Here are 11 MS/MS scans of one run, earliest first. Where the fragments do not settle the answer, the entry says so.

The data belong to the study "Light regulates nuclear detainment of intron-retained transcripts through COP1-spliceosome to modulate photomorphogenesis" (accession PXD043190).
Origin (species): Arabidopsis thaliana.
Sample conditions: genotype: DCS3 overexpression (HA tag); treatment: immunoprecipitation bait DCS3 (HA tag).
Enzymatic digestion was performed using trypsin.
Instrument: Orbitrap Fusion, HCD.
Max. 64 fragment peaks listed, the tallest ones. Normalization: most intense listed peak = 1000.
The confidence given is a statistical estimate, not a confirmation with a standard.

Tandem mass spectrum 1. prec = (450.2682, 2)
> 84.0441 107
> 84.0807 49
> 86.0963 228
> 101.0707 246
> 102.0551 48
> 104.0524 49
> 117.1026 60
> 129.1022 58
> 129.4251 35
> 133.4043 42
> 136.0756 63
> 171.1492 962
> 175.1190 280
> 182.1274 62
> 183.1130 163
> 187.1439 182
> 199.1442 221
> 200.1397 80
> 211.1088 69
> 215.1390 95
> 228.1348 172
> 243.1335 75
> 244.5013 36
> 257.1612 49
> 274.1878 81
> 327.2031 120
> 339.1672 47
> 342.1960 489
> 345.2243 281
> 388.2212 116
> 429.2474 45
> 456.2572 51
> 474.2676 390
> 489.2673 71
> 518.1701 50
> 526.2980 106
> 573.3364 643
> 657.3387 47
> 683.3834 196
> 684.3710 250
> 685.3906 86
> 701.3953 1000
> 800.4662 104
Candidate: VVQVEAVR, probability 0.99
Monoisotopic mass: 898.5236 Da
Observed mass: 898.522 Da
Fragment matches: immonium E-H2O 84.0441, immonium Q 101.0707, immonium E 102.0551, a2 171.1492, y1 175.1190, b2 199.1442, int. VQ-CO 200.1397, int. VQ 228.1348, y2-NH3 257.1612, y2 274.1878, b3 327.2031, y6-H2O^2 342.1960, y3 345.2243, y4-H2O 456.2572, y4 474.2676, y5 573.3364, y6-H2O 683.3834, y6-NH3 684.3710, y6 701.3953, y7 800.4662

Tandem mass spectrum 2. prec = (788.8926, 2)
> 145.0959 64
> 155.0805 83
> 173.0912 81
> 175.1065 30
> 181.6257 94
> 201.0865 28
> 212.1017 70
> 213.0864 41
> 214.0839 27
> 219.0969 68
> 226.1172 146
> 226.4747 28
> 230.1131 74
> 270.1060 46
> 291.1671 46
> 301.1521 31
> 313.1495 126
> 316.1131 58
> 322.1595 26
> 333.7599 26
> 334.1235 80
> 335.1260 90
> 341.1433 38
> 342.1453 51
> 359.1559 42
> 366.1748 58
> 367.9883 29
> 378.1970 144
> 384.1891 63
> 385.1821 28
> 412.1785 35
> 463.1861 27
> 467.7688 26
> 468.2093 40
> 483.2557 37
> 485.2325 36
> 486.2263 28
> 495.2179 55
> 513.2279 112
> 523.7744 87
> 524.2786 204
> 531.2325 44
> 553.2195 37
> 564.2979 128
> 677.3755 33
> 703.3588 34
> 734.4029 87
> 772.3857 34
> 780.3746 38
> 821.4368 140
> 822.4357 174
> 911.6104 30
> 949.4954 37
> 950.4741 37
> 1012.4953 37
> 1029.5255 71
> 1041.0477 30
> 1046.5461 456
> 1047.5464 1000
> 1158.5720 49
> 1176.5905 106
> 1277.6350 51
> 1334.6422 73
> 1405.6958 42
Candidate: ATAGTEPQSGLSVSGSK, probability 0.99
Monoisotopic mass: 1575.7740 Da
Observed mass: 1575.771 Da
Fragment matches: a2 145.0959, b2-H2O 155.0805, b2 173.0912, int. TAG-H2O 212.1017, b3-H2O 226.1172, int. TAG 230.1131, y3 291.1671, b4 301.1521, int. PQS 313.1495, int. AGTE 359.1559, y4 378.1970, b5-H2O 384.1891, int. PQSGL 483.2557, b6-H2O 513.2279, y11^2 523.7744, b6 531.2325, y6 564.2979, y7 677.3755, y8 734.4029, p-NH3^2 780.3746, y9 821.4368, y10 949.4954, y11-NH3 1029.5255, y11 1046.5461, y12-NH3 1158.5720

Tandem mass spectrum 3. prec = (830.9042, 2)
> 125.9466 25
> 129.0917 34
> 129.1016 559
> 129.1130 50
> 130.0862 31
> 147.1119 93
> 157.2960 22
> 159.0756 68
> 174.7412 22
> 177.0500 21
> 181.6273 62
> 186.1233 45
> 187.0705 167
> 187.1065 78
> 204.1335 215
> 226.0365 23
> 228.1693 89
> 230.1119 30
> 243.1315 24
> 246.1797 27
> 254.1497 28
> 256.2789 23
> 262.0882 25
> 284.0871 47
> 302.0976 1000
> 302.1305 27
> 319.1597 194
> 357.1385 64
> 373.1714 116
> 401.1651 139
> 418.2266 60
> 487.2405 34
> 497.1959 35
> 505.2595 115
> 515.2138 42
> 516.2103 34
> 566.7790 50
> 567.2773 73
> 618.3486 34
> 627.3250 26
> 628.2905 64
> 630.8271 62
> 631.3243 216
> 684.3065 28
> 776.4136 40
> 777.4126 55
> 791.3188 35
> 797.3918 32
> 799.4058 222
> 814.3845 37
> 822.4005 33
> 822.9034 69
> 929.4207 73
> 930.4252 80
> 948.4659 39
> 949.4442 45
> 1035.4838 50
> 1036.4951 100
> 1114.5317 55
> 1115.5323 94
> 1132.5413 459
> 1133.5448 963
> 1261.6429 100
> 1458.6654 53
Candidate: DADVKPSGDSALSVDGK, probability 0.99
Monoisotopic mass: 1659.7952 Da
Observed mass: 1659.794 Da
Fragment matches: y1-H2O 129.1016, y1-NH3 130.0862, y1 147.1119, a2 159.0756, y2-H2O 186.1233, b2 187.0705, y2-NH3 187.1065, y2 204.1335, int. VK 228.1693, b3-H2O 284.0871, b3 302.0976, y3-NH3 302.1305, y3 319.1597, int. PSGD 357.1385, a4 373.1714, b4 401.1651, y4 418.2266, y5 505.2595, y12^2 566.7790, y6 618.3486, y13^2 630.8271, y8 776.4136, p-NH3^2 822.4005, y10 948.4659, y11 1035.4838, y12-H2O 1114.5317, y12-NH3 1115.5323, y12 1132.5413

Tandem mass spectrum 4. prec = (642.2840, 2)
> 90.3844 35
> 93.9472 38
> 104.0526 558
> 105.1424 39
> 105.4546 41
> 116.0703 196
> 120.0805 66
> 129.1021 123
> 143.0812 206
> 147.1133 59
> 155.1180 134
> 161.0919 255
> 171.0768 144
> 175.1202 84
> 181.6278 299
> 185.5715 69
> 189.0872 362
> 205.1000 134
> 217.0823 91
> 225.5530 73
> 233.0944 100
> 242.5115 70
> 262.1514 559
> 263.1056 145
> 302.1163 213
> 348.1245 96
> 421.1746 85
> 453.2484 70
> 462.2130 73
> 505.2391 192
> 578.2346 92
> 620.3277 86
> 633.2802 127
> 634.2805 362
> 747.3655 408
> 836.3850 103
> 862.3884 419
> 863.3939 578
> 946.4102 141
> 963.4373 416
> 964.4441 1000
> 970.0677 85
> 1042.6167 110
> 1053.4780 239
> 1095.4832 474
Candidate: STMTDLEQDSR selected as M+1, probability 0.99
Monoisotopic mass: 1281.5507 Da
Observed mass: 1282.553 Da (M+1 peak)
Fragment matches: immonium M 104.0526, a2 161.0919, b2-H2O 171.0768, y1 175.1202, b2 189.0872, int. TM-CO 205.1000, int. TD 217.0823, int. TM 233.0944, y2 262.1514, b3-H2O 302.1163, int. MTD 348.1245, b4 421.1746, y4 505.2391, y5 634.2805, y6 747.3655, y7 862.3884, y7 M+1 863.3939, y8-NH3 946.4102, y8 963.4373, y8 M+1 964.4441

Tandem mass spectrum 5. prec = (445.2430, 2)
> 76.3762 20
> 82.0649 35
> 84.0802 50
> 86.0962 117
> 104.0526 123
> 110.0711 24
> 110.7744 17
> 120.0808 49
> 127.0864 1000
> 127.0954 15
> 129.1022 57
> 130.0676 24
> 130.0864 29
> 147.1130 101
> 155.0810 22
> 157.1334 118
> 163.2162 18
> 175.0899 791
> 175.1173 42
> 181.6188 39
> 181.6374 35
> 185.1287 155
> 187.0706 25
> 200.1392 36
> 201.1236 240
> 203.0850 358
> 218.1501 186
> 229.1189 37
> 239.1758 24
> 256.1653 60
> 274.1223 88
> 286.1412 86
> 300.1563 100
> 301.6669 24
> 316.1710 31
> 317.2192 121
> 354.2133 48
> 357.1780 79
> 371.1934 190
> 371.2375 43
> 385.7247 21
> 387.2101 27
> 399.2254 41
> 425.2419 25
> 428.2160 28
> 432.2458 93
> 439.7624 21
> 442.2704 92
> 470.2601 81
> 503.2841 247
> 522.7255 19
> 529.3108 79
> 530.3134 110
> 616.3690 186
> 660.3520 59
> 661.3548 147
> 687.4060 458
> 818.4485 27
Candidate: AMALADVAK, probability 0.99
Monoisotopic mass: 888.4739 Da
Observed mass: 888.471 Da
Fragment matches: immonium K-NH3 84.0802, immonium L/I 86.0962, immonium M 104.0526, y1-H2O 129.1022, y1-NH3 130.0864, y1 147.1130, int. AL-CO 157.1334, a2 175.0899, int. AL 185.1287, int. AD 187.0706, y2-H2O 200.1392, y2-NH3 201.1236, b2 203.0850, y2 218.1501, int. ALA 256.1653, b3 274.1223, int. ADV 286.1412, int. LAD 300.1563, int. MAL 316.1710, y3 317.2192, int. ADVA 357.1780, int. ALAD 371.1934, b4 387.2101, int. LADV 399.2254, y4 432.2458, y5 503.2841, y6 616.3690, y7 687.4060, y8 818.4485

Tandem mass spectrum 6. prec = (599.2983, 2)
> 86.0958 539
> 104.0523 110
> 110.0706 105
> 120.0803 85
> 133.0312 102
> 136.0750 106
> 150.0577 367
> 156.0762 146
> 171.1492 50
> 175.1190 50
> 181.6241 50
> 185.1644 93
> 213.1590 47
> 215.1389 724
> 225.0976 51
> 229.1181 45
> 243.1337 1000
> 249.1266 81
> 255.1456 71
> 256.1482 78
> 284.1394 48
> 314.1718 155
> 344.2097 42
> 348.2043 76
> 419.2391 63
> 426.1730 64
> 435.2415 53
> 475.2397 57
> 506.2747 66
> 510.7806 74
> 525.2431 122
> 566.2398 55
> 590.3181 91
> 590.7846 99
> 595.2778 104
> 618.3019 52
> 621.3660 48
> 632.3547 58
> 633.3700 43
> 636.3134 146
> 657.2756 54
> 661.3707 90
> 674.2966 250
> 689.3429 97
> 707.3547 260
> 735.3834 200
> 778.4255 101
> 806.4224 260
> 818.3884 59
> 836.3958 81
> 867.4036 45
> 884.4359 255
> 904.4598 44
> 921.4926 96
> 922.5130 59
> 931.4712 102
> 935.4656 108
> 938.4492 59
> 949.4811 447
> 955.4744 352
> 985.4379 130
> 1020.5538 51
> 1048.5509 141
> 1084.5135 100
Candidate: IEAPIHSSNVM, probability 0.99
Monoisotopic mass: 1196.5860 Da
Observed mass: 1196.582 Da
Fragment matches: immonium L/I 86.0958, immonium M 104.0523, immonium H 110.0706, y1 150.0577, a2 215.1389, int. HS 225.0976, b2 243.1337, y2 249.1266, b3 314.1718, int. PIH 348.2043, int. APIH 419.2391, int. HSSN 426.1730, b9^2 475.2397, p-NH3^2 590.7846, int. PIHSSN 636.3134, y6-NH3 657.2756, b6 661.3707, y6 674.2966, y8-NH3 867.4036, y8 884.4359, b9-H2O 931.4712, y9-NH3 938.4492, b9 949.4811, y9 955.4744, a10 1020.5538, b10 1048.5509, y10 1084.5135

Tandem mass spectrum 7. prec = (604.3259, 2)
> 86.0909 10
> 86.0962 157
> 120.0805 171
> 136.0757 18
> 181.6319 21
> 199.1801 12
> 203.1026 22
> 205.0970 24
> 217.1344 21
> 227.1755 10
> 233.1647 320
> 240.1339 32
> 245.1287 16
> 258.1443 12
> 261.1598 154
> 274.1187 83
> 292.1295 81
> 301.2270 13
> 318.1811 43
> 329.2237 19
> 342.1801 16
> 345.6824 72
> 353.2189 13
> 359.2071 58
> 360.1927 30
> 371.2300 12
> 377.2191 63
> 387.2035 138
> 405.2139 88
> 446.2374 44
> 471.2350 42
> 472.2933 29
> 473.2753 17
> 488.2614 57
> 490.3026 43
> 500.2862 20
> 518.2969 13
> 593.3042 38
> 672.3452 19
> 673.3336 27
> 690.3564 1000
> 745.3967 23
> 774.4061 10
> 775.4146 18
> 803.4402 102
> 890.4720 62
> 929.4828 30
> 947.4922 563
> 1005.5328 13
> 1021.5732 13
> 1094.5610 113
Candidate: IFGSLPFSRPS, probability 0.99
Monoisotopic mass: 1206.6397 Da
Observed mass: 1206.637 Da
Fragment matches: immonium L/I 86.0962, immonium F 120.0805, y2 203.1026, int. FG 205.0970, int. PF-CO 217.1344, a2 233.1647, int. GSL-H2O 240.1339, int. PF 245.1287, int. GSL 258.1443, b2 261.1598, int. FGS-H2O 274.1187, int. FGS 292.1295, b3 318.1811, y3-NH3 342.1801, y6^2 345.6824, y3 359.2071, a4 377.2191, b4-H2O 387.2035, b4 405.2139, y4 446.2374, int. PFSR 488.2614, a5 490.3026, b5-H2O 500.2862, b5 518.2969, y5 593.3042, y6-H2O 672.3452, y6-NH3 673.3336, y6 690.3564, y7 803.4402, y8 890.4720, y9-H2O 929.4828, y9 947.4922, y10 1094.5610

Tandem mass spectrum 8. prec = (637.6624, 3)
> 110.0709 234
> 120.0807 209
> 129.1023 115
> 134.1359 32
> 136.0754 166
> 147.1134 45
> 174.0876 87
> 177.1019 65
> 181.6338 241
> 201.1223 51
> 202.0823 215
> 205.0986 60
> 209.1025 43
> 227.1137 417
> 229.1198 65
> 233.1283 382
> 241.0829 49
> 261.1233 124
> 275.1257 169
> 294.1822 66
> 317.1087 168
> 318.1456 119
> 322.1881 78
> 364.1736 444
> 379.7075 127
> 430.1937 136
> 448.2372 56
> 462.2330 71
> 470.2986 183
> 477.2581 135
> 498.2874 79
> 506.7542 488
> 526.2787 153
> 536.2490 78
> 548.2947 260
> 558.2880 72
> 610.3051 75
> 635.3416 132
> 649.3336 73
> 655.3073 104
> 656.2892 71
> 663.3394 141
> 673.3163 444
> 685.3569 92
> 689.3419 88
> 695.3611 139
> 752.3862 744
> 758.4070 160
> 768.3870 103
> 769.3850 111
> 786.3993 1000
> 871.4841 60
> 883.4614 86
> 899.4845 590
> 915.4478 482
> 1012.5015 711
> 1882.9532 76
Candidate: NSDLKDILPYGFAIHHA, probability 0.99
Monoisotopic mass: 1909.9686 Da
Observed mass: 1909.965 Da
Fragment matches: immonium H 110.0709, immonium F 120.0807, immonium Y 136.0754, a2 174.0876, int. GF-CO 177.1019, int. DL-CO 201.1223, b2 202.0823, int. GF 205.0986, y2-H2O 209.1025, y2 227.1137, int. DL 229.1198, int. PY-CO 233.1283, int. PY 261.1233, int. HH 275.1257, b3 317.1087, int. PYG 318.1456, int. AIH 322.1881, y3 364.1736, b4 430.1937, int. LKDI 470.2986, y4 477.2581, y9^2 506.7542, int. PYGFA 536.2490, y5 548.2947, b5 558.2880, int. PYGFAI 649.3336, b6-H2O 655.3073, b6-NH3 656.2892, b6 673.3163, y6 695.3611, y7 752.3862, a7 758.4070, b7-H2O 768.3870, b7 786.3993, a8 871.4841, b8 899.4845, y8 915.4478, y9 1012.5015

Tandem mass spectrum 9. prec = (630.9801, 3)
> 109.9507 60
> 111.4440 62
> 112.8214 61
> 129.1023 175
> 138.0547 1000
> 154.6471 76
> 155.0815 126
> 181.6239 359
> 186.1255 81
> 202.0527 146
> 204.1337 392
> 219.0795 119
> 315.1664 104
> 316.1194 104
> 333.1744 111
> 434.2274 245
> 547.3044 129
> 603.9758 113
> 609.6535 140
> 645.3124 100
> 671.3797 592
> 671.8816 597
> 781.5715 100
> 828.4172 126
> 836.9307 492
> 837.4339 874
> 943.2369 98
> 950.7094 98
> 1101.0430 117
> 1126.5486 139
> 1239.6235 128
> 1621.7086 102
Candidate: AM(ox)SEDPIREWILTEGK, probability 0.90
Monoisotopic mass: 1889.9193 Da
Observed mass: 1889.918 Da
Fragment matches: y1-H2O 129.1023, b2-CH4SO 155.0815, y2-H2O 186.1255, y2 204.1337, b2 219.0795, y3-H2O 315.1664, y3 333.1744, y4 434.2274, y5 547.3044, y11^2 671.3797, y11^2 M+1 671.8816, y14-NH3^2 828.4172, y14^2 836.9307, y14^2 M+1 837.4339

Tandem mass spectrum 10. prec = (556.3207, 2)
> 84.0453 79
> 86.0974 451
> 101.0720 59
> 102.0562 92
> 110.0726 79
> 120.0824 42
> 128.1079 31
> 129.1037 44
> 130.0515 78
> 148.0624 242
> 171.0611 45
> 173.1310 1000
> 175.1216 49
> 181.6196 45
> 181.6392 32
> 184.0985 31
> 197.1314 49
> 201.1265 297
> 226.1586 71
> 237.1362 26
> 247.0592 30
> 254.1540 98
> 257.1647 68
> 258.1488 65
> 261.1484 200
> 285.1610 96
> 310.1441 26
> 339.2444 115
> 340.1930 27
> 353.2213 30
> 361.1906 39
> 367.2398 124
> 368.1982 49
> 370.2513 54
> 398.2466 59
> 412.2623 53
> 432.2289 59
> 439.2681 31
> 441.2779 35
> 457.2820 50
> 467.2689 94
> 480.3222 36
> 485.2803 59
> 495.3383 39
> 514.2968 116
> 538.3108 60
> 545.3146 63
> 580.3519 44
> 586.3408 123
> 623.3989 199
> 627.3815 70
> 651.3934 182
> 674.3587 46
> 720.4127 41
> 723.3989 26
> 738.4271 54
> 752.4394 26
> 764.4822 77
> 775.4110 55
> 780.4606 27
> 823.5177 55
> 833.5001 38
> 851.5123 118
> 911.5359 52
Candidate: TVGAGVIGT(-h2o)ILE, probability 0.90
Monoisotopic mass: 1110.6285 Da
Observed mass: 1110.627 Da
Fragment matches: immonium E-H2O 84.0453, immonium L/I 86.0974, immonium E 102.0562, y1-H2O 130.0515, y1 148.0624, a2 173.1310, int. T(-h2o)I 197.1314, b2 201.1265, int. IGT(-h2o) 254.1540, b3 258.1488, y2 261.1484, int. VGAG 285.1610, int. VIGT(-h2o) 353.2213, int. IGT(-h2o)I 367.2398, b5-H2O 368.1982, a6 457.2820, b6-H2O 467.2689, b6 485.2803, y5 514.2968, b7-H2O 580.3519, y6 627.3815, b9-H2O 720.4127, b9 738.4271, a10 823.5177, b10-H2O 833.5001, b10 851.5123, y10 911.5359

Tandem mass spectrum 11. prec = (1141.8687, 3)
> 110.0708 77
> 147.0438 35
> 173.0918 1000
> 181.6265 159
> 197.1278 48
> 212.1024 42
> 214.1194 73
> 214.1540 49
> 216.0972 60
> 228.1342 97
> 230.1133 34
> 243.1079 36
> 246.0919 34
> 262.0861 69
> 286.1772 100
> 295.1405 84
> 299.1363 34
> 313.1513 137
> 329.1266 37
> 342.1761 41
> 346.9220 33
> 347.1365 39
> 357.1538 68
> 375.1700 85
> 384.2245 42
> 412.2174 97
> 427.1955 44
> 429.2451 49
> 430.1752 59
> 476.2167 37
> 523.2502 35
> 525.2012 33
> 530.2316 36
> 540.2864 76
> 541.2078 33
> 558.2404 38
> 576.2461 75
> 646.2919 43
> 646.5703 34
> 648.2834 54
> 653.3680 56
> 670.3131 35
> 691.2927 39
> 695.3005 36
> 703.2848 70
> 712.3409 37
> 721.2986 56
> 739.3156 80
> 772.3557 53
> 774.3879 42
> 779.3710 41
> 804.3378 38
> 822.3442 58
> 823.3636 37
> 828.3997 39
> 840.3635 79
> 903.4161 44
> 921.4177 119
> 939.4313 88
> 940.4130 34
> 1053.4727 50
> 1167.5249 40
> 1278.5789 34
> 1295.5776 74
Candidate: MGGTTQYTVNNQMVNATLM(ox)NIADNPTNVQLPG, probability 0.55; alternatively MGGTTQYTVNNQM(ox)VNATLMNIADNPTNVQLPG, probability 0.35
The fragments leave the site open.
Observed mass: 3422.584 Da
Fragment matches (first sequence): y2 173.0918, int. NP 212.1024, int. VN 214.1194, int. TN 216.0972, int. NI 228.1342, int. TQ 230.1133, int. NQ 243.1079, b3 246.0919, int. M(ox)N 262.0861, y3 286.1772, int. NPT-H2O 295.1405, int. NPT 313.1513, b4-H2O 329.1266, int. NVQ 342.1761, b4 347.1365, int. NNQ 357.1538, int. LM(ox)N 375.1700, int. NPTN 427.1955, b5-H2O 430.1752, int. TLM(ox)N 476.2167, b6-H2O 558.2404, b6 576.2461, int. PTNVQL 653.3680, b7-H2O 721.2986, b7 739.3156, b8-H2O 822.3442, b8 840.3635, b9-H2O 921.4177, b9 939.4313, b10 1053.4727, b11 1167.5249, b12 1295.5776